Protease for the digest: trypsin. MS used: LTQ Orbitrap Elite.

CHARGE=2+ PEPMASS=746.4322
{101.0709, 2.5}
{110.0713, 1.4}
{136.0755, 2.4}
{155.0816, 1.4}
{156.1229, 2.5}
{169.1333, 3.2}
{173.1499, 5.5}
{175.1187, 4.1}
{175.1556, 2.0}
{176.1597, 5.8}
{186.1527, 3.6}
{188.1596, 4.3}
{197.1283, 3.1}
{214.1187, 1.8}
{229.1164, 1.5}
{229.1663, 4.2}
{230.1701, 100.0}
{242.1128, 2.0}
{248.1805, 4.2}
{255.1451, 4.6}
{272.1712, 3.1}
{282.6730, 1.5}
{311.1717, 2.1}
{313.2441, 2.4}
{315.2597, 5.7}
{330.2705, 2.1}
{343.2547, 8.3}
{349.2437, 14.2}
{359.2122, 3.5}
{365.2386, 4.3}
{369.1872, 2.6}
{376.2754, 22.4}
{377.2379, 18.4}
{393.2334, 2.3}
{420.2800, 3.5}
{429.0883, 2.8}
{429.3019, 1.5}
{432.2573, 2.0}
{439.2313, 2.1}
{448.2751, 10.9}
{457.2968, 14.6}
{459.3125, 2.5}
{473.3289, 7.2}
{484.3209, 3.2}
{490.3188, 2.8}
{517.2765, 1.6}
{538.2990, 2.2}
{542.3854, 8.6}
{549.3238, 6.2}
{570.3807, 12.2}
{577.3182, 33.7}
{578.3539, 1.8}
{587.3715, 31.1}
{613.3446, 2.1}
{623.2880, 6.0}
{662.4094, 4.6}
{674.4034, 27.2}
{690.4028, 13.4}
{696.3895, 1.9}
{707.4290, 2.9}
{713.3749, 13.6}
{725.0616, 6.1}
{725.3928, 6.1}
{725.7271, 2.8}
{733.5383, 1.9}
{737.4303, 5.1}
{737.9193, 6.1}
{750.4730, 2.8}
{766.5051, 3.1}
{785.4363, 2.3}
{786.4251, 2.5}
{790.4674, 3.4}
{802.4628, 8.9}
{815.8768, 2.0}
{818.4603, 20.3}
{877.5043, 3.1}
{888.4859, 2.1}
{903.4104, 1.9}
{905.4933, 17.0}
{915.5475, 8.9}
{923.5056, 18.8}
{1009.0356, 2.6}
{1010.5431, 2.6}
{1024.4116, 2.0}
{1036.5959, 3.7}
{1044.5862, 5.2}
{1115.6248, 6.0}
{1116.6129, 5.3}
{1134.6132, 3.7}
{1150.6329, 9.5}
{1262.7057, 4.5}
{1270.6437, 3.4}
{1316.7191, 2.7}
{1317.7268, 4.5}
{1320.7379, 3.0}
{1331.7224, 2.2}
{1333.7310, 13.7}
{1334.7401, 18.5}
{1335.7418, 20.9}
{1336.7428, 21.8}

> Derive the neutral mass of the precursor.
1490.850 Da. Working: subtract the proton mass 1.00728 from the m/z, then multiply by 2.

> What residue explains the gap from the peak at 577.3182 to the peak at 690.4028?
The spacing comes out at 113.0846. That corresponds to leucine or isoleucine (L/I), residue mass 113.0841.

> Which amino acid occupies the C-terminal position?
It is lysine (K).

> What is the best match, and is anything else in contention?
{"(tmt)-FAELQSPNK(tmt)": "99%"}

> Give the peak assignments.
376.2754 [y1]; 490.3188 [y2]; 587.3715 [y3]; 674.4034 [y4]; 802.4628 [y5]; 915.5475 [y6]; 1044.5862 [y7]; 1115.6248 [y8]; 377.2379 [b1]; 448.2751 [b2]; 577.3182 [b3]; 690.4028 [b4]; 818.4603 [b5]; 905.4933 [b6]; 785.4363 [y5-NH3]; 349.2437 [a1]; 420.2800 [a2]; 549.3238 [a3]; 662.4094 [a4]; 790.4674 [a5]; 737.4303 [precursor-H2O 2+]; 737.9193 [precursor-NH3 2+]; 101.0709 [Imm-Q]; 230.1701 [cleaved tag]